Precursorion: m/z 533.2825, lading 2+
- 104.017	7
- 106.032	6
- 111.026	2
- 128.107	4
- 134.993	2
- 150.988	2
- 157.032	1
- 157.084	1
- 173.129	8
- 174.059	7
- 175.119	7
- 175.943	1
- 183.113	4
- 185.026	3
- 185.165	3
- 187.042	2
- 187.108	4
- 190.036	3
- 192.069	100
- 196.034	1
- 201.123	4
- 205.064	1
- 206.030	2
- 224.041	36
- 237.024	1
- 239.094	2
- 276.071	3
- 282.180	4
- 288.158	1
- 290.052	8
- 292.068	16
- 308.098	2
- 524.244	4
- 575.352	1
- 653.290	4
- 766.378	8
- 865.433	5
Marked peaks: y1 175.119 | y4 524.244 | y5 653.290 | y6 766.378 | y7 865.433 | b2 201.123 | b2-H2O 183.113 | b3-H2O 282.180 | a2 173.129
Sequences that fit:
* VTVIEYADR 0.99
Modifications: none; Theoretical neutral mass: 1064.5502 Da; Error: +0.2 ppm; Matched intensity: 17%; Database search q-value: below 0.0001; Observed mass: 1064.550 Da

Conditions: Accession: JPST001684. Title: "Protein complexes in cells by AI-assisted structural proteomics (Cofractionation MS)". Sample origin: Bacillus subtilis subsp. subtilis str. 168. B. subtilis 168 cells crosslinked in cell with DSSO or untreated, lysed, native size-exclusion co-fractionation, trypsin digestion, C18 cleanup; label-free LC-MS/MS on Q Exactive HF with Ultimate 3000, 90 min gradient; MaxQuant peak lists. Digestion of the proteins employed trypsin.